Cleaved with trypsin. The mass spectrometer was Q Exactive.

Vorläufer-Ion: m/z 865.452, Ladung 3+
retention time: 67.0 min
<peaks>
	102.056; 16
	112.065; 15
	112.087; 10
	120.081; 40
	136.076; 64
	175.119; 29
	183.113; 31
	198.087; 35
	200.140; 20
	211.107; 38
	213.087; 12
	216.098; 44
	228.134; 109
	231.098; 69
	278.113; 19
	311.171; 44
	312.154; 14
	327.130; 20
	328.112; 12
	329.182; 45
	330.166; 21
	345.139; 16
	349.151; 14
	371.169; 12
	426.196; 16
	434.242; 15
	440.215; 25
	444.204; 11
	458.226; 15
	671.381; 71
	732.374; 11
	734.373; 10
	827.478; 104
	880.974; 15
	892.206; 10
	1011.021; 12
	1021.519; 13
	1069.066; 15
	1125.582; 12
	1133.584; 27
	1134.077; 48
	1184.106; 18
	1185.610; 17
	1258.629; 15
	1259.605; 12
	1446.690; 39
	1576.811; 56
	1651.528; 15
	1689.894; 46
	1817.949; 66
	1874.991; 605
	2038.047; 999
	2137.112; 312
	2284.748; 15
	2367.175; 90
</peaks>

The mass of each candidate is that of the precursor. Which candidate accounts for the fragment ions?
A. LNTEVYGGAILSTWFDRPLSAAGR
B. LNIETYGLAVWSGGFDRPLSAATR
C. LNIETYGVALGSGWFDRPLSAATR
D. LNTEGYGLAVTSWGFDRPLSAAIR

A (LNTEVYGGAILSTWFDRPLSAAGR).

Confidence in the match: very strong, 99%
Peak assignments: {"y19": 2038.047, "y18": 1874.991, "y20": 2137.112, "b2": 228.134, "y8": 827.478, "y22": 2367.175, "y7": 671.381, "internal TE": 231.098, "y17": 1817.949, "Y immonium": 136.076, "y14": 1576.811, "y21++ M+1": 1134.077, "y15": 1689.894, "b3": 329.182, "b3-H2O": 311.171, "internal NT": 216.098, "F immonium": 120.081, "b2-NH3": 211.107, "internal NT-H2O": 198.087, "y1": 175.119, "y21++": 1133.584, "b4-H2O": 440.215, "internal TEV": 330.166, "a2": 200.140, "internal NTE-H2O": 327.130, "internal YGG": 278.113, "y22++": 1184.106, "internal NTE": 345.139, "E immonium": 102.056, "y11-NH3": 1258.629, "b4": 458.226, "y16++": 880.974, "y20++": 1069.066, "b3-NH3": 312.154, "internal YGGA": 349.151, "internal TE-H2O": 213.087, "b18++": 1011.021, "y13++": 732.374, "R-NH3 immonium": 112.087}